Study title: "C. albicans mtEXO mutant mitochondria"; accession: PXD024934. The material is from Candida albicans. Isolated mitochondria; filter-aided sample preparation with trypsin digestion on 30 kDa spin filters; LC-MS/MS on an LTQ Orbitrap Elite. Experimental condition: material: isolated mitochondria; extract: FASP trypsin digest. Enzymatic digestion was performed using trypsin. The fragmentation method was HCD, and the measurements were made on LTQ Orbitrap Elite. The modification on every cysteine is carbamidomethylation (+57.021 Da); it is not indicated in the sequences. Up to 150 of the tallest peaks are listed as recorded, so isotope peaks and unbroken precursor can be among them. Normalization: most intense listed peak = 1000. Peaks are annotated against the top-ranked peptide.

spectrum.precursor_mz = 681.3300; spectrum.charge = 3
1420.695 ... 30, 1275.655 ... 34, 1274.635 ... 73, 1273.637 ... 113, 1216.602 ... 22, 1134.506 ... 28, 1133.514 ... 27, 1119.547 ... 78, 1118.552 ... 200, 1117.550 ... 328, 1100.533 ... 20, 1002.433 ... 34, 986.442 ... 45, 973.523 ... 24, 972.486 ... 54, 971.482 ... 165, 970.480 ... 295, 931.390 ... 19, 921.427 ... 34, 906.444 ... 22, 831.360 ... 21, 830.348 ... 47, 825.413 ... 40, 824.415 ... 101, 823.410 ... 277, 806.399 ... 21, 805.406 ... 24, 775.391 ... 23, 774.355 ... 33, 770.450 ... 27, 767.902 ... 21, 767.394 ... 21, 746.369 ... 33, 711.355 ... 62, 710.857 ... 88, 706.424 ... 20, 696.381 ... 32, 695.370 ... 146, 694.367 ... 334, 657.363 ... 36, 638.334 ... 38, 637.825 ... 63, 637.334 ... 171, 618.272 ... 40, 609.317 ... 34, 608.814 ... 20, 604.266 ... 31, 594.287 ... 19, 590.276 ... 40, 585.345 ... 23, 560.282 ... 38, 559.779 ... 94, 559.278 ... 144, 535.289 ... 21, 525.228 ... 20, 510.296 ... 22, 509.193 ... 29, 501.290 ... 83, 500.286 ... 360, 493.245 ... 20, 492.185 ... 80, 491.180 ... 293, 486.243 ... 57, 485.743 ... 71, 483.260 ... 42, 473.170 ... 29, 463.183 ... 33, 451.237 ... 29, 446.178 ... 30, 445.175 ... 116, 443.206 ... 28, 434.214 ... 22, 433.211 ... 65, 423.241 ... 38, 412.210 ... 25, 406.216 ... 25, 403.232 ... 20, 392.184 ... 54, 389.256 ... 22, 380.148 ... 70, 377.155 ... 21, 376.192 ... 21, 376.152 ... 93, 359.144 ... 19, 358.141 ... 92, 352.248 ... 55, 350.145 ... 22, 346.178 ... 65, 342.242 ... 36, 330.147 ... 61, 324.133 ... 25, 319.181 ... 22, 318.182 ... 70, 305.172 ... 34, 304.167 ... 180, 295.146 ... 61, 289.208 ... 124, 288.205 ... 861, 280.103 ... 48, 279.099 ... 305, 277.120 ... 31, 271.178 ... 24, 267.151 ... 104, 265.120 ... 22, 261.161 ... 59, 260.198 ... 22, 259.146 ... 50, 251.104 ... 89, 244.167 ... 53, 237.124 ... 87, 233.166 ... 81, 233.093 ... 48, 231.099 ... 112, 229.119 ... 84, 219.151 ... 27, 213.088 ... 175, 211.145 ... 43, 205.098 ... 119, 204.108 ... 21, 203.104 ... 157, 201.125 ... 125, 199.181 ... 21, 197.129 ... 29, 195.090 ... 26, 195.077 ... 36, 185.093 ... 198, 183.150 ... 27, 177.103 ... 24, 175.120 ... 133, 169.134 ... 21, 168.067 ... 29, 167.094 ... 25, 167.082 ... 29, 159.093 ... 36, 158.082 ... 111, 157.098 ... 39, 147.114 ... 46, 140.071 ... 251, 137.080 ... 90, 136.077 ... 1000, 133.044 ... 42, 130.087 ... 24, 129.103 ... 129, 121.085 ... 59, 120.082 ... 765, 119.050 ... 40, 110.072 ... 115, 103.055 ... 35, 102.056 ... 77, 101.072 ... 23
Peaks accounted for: 175.120: y1, 288.205: y2, 403.232: y3, 500.286: y4, 694.367: y6, 823.410: y7, 412.210: y7++, 970.480: y8, 485.743: y8++, 1117.550: y9, 559.278: y9++, 608.814: y10++, 1273.637: y11, 710.857: y12++, 767.394: y13++, 906.444: y15++, 231.099: b2, 509.193: b4, 271.178: y2-NH3, 483.260: y4-NH3, 805.406: y7-H2O, 213.088: b2-H2O, 376.152: b3-H2O, 491.180: b4-H2O, 604.266: b5-H2O, 102.056: a1, 203.104: a2, 129.103: GV-CO internal, 157.098: GV internal, 167.094: GH-CO internal, 177.103: FG-CO internal, 195.090: GH internal, 201.125: DL-CO internal, 205.098: FG internal, 229.119: DL internal, 233.166: LF-CO internal, 237.124: TY-CO internal, 251.104: YD-CO internal, 261.161: LF internal, 265.120: TY internal, 267.151: FF-CO internal, 277.120: FE internal, 279.099: YD internal, 295.146: FF internal, 304.167: FGV internal, 318.182: LFG internal, 324.133: EGH internal, 350.145: HPD internal, 376.192: DLF internal, 380.148: TYD internal, 392.184: YDL internal, 433.211: DLFG internal, 451.237: FGVF internal, 110.072: imm H, 120.082: imm F, 136.077: imm Y, 121.085: imm F isotope, 137.080: imm Y isotope, 204.108: a2 isotope, 280.103: YD internal isotope, 289.208: y2 isotope, 305.172: FGV internal isotope, 377.155: b3-H2O isotope, 434.214: DLFG internal isotope, 486.243: y8++ isotope, 492.185: b4-H2O isotope, 501.290: y4 isotope, 559.779: y9++ isotope, 560.282: y9++ 2nd isotope, 695.370: y6 isotope, 711.355: y12++ isotope, 767.902: y13++ isotope, 824.415: y7 isotope, 825.413: y7 2nd isotope, 971.482: y8 isotope, 972.486: y8 2nd isotope, 1118.552: y9 isotope, 1119.547: y9 2nd isotope, 1274.635: y11 isotope
Top hit: ETYDLFGVFFEGHPDLR [99%]
Mods: none
Molecular formula: C96H132N22O28
Theoretical neutral mass: 2040.9581 Da
Precursor mass error: +4.9 ppm
Source protein: NADH dehydrogenase [ubiquinone] iron-sulfur protein 3, mitochondrial (ALI1, A0A1D8PJ73)
Residues: 177-193
Order not fixed by the main ion series: E1-T2, Y3-D4, G12-H13